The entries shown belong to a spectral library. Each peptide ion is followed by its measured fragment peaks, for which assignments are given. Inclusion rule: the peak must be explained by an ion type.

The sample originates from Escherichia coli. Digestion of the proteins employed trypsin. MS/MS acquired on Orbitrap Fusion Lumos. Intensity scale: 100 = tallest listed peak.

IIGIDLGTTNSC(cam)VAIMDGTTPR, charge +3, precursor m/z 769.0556
moz=157.133, intensity=7, id=int AI-CO
moz=171.113, intensity=6, id=int IG
moz=175.119, intensity=14, id=y1
moz=185.128, intensity=6, id=int AI
moz=199.180, intensity=37, id=a2
moz=216.098, intensity=6, id=int TN
moz=227.175, intensity=13, id=b2
moz=255.145, intensity=13, id=y2-NH3
moz=260.106, intensity=5, id=int C(cam)V
moz=272.171, intensity=42, id=y2
moz=284.197, intensity=15, id=b3
moz=286.139, intensity=7, id=int GID
moz=356.193, intensity=5, id=y3-NH3
moz=357.177, intensity=5, id=int GTTP
moz=373.220, intensity=11, id=y3
moz=399.224, intensity=7, id=int IGID
moz=474.267, intensity=6, id=y4
moz=512.307, intensity=14, id=b5
moz=513.279, intensity=5, id=y5-H2O
moz=531.288, intensity=71, id=y5
moz=625.391, intensity=9, id=b6
moz=646.316, intensity=62, id=y6
moz=682.414, intensity=7, id=b7
moz=759.345, intensity=8, id=y7-H2O
moz=777.357, intensity=100, id=y7
moz=866.499, intensity=7, id=b9-H2O
moz=890.440, intensity=65, id=y8
moz=961.477, intensity=79, id=y9
moz=998.553, intensity=8, id=b10
moz=1060.545, intensity=22, id=y10
moz=1067.575, intensity=8, id=b11-H2O
moz=1220.579, intensity=8, id=y11
moz=1245.613, intensity=8, id=b12
Match confidence: 99%